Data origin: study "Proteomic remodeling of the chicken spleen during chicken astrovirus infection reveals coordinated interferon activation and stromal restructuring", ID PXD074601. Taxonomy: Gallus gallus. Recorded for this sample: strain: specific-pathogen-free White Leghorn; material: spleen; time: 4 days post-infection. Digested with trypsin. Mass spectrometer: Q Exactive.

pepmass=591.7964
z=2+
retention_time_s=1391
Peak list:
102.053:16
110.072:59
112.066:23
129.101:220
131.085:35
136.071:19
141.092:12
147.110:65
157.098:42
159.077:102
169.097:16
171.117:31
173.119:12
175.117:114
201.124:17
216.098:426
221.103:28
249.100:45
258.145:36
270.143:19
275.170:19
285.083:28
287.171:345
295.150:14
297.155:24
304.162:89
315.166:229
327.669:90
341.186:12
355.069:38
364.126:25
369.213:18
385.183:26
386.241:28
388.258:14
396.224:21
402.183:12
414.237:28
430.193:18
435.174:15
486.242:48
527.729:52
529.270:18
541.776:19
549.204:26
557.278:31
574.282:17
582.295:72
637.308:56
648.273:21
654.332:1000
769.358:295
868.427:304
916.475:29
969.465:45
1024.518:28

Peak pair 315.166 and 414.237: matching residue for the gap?
Gap of 99.071 observed, consistent with residue mass 99.068 for valine (V).

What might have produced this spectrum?
TGGVVDPASSHR [very strong, 99%]

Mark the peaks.
imm. H 110.072; int. GV-CO 129.101; int. GV 157.098; b2 159.077; int. PA 169.097; y1 175.117; b3 216.098; a4 287.171; y2-NH3 295.150; b4-H2O 297.155; b4 315.166; y6²⁺ 327.669; y7²⁺ 385.183; a5 386.241; b5-H2O 396.224; b5 414.237; y4 486.242; y5 557.278; y6-NH3 637.308; y6 654.332; y7 769.358; y8 868.427; y10 1024.518